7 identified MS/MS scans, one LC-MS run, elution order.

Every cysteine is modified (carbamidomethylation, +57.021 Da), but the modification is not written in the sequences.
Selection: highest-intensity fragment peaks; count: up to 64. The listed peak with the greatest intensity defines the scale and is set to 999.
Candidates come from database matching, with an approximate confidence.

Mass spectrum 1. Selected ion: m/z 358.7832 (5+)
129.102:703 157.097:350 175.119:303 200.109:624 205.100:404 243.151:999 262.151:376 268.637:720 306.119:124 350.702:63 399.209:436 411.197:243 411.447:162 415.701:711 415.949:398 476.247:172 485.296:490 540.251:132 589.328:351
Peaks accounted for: y1 +R = 175.119 | y2 +S = 262.151 | y3 +H = 399.209 | y3(2+) = 200.109 | y4(2+) +H = 268.637 | y9(2+) = 540.251
What it could be:
1. LQGHFKANDKDHHSR (probable, 90%)
Calculated mass: 1788.8768 Da
Precursor mass error: +1.6 ppm
Protein: Small ribosomal subunit protein uS15 (rpsO, Q88DV9)
Species: Pseudomonas putida
Residues whose order the peaks leave open: L1-K6, A7-D11

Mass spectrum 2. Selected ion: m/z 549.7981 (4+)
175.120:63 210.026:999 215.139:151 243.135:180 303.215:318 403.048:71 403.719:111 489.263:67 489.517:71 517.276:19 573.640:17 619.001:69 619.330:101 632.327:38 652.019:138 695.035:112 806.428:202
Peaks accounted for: y1 +R = 175.120 | y2 +K = 303.215 | y7 = 806.428 | y7(2+) = 403.719 | y16(3+) = 619.001 | y17(3+) +V = 652.019 | y17(4+) = 489.263 | y18(3+) +E = 695.035 | b2 +IE = 243.135 | a2 = 215.139 | y17(4+) iso1 = 489.517 | y16(3+) iso1 = 619.330
What it could be:
1. IEVHLRDENGVKPGPHDKR (probable, 90%)
Calculated mass: 2195.1559 Da
Precursor mass error: +3.3 ppm
Protein: Ribosomal subunit interface protein (PP_5700, A0A140FWQ2)
Species: Pseudomonas putida
Residues whose order the peaks leave open: H4-K12, P13-D17

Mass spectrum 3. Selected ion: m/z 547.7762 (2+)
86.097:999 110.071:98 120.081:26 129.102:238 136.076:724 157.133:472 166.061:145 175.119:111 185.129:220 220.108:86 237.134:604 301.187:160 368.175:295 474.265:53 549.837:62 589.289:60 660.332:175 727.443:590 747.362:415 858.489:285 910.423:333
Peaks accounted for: y1 +R = 175.119 | y4 +ELG = 474.265 | y5 +D = 589.289 | y6 +A = 660.332 | y7 +S = 747.362 | y8 +Y = 910.423 | b2 +AL = 185.129 | a2 = 157.133 | immonium L/I = 86.097 | immonium Y = 136.076
What it could be:
1. ALYSADELGR (secure, 99%)
Calculated mass: 1093.5404 Da
Precursor mass error: -2.3 ppm
Protein: Deoxyguanosinetriphosphate triphosphohydrolase-like protein (dgt, Q88L33)
Species: Pseudomonas putida
Residues whose order the peaks leave open: A1-L2, E7-G9

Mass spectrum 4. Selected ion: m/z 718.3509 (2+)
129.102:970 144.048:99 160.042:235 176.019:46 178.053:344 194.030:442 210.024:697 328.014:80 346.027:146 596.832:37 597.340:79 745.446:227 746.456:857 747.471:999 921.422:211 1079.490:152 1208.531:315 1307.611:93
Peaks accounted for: y7 = 921.422 | y9 +SA = 1079.490 | y10 +E = 1208.531 | y11 +V = 1307.611
What it could be:
1. KVESAWSCVRVD (probable, 90%)
Calculated mass: 1434.6925 Da
Precursor mass error: -3.7 ppm
Protein: dGMP, dTMP, dhydroxyCMP kinase (PP_1964, Q88LG8)
Species: Pseudomonas putida
Residues whose order the peaks leave open: S4-A5, W6-D12

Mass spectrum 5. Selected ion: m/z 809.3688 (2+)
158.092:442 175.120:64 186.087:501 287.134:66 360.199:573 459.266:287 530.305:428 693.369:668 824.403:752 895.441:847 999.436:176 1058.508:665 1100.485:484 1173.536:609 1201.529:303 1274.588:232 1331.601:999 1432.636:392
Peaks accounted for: y1 +R = 175.120 | y3 +AN = 360.199 | y4 +V = 459.266 | y5 +A = 530.305 | y6 +Y = 693.369 | y7 +M = 824.403 | y8 +A = 895.441 | y9 +Y = 1058.508 | y10 +D = 1173.536 | y11 +T = 1274.588 | y12 +G = 1331.601 | y13 +T = 1432.636 | b2 +NA = 186.087 | b3 +T = 287.134 | a2 = 158.092
What it could be:
1. NATGTDYAMYAVANR (secure, 99%)
Calculated mass: 1616.7253 Da
Precursor mass error: -1.4 ppm
Protein: NAD-specific glutamate dehydrogenase (gdhB, Q88L55)
Species: Pseudomonas putida
Residues whose order the peaks leave open: N1-A2, A13-N14

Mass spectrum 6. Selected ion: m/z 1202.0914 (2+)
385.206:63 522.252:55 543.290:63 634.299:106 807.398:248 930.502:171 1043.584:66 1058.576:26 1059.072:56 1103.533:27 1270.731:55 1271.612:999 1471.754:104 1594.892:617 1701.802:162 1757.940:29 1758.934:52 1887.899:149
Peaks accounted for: y5 = 634.299 | y11 = 1103.533 | y13 +PA = 1271.612 | y15 +SL = 1471.754 | y17 +DD = 1701.802 | y19 +SV = 1887.899 | b4-18 = 385.206
What it could be:
1. ITSTISVDDSLPAGGQGAVGIECR (probable, 90%)
Calculated mass: 2402.1748 Da
Precursor mass error: -2.7 ppm
Protein: Porphobilinogen deaminase (hemC, Q88RE5)
Species: Pseudomonas putida
Residues whose order the peaks leave open: I1-I5, S6-V7, S10-L11, P12-A13, G14-V19, G20-R24

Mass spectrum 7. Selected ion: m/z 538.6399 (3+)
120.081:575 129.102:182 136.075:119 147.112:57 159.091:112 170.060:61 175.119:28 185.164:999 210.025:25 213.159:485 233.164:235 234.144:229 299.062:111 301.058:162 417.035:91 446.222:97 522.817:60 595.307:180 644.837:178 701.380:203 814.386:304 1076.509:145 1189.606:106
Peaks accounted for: y1 +K = 147.112 | y2 +S = 234.144 | y9 = 1076.509 | y10 +I = 1189.606 | y10(2+) = 595.307 | y11(2+) +V = 644.837 | y12(2+) +I = 701.380 | b2 +VI = 213.159 | y1-18 = 129.102 | a2 = 185.164
What it could be:
1. VIIVIDDLDRLDSK (probable, 90%)
Calculated mass: 1612.9036 Da
Precursor mass error: -3.5 ppm
Protein: KAP NTPase domain-containing protein (PP_1936, Q88LJ5)
Species: Pseudomonas putida
Residues whose order the peaks leave open: V1-I2, D6-D12

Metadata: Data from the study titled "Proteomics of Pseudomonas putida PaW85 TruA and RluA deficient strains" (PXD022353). Derived from Pseudomonas putida KT2440. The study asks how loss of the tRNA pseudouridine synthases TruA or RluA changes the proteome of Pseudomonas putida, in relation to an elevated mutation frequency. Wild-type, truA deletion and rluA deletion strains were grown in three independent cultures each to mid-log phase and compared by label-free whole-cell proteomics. Cleavage enzyme: trypsin. Data acquired on LTQ Orbitrap XL.